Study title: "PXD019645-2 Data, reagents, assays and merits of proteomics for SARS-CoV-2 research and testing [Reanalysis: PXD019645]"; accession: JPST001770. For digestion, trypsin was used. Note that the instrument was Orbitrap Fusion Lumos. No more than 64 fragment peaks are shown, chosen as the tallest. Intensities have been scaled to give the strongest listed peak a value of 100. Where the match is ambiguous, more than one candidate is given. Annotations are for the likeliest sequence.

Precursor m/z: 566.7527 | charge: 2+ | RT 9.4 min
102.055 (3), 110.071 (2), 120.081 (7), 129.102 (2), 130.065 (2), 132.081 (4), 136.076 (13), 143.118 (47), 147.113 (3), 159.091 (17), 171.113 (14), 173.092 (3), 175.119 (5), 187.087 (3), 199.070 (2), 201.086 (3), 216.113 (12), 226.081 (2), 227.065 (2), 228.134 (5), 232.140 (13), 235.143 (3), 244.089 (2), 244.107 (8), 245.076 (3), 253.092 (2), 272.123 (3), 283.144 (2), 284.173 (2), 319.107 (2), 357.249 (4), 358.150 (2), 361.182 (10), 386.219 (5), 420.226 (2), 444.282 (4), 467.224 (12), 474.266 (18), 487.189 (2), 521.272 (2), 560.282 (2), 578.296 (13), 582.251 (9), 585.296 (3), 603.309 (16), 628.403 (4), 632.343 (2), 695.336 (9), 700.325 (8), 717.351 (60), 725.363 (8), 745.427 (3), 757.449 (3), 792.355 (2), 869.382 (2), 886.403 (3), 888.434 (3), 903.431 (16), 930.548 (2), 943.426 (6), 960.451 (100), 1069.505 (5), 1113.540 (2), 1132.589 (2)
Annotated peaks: 147.113 -> y1, 420.226 -> y3, 521.272 -> y4, 578.296 -> y5, 725.363 -> y6, 888.434 -> y7, 245.076 -> b2, 129.102 -> y1-H2O, 560.282 -> y5-H2O, 227.065 -> b2-H2O, 102.055 -> a1, 120.081 -> F immonium, 136.076 -> Y immonium
Proposed peptides:
#1 EDYFGTC(cam)IK	90%
PTMs: carbamidomethylation on C7 | Calculated monoisotopic mass: 1131.4907 Da | Cleavages seen: 6 of 8 | Precursor neutral mass: 1131.491 Da